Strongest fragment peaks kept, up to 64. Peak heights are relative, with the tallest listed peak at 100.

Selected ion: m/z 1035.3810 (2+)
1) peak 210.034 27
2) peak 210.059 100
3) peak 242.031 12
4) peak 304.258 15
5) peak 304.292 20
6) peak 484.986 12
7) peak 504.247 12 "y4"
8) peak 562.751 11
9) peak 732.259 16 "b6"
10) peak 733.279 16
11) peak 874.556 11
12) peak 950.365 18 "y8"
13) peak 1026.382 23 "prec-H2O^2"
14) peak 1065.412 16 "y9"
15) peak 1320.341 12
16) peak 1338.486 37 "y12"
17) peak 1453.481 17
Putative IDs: {"KDEDEDGSEDSEDDEAER": "uncertain, 60%", "something else": "uncertain, 40%"}

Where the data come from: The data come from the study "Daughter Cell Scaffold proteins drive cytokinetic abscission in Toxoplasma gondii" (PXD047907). In terms of species, the sample is from Toxoplasma gondii GT1. For digestion, trypsin was used. Instrument for these spectra: Q Exactive.